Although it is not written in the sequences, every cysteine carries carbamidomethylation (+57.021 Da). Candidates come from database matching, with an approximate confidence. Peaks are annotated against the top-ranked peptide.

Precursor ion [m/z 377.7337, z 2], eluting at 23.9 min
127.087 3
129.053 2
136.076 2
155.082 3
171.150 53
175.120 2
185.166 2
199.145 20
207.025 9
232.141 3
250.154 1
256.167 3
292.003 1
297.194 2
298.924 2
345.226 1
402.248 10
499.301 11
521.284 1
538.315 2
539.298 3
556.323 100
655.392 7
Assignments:
- y1 +R, 175.120
- y2 +G, 232.141
- y3 +L, 345.226
- y4 +G, 402.248
- y5 +P, 499.301
- y5²⁺, 250.154
- y6 +G, 556.323
- y7 +V, 655.392
- b2 +VV, 199.145
- b3 +G, 256.167
- y6-NH3, 539.298
- a2, 171.150
- internal-GP-CO, 127.087
- internal-GP, 155.082
Candidate: VVGPGLGR (secure, 99%)
Modifications: none; Protein match: ATP-dependent (S)-NAD(P)H-hydrate dehydratase (NAXD, Q8IW45)

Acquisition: Taxon: Homo sapiens. Note that fragmentation was by HCD.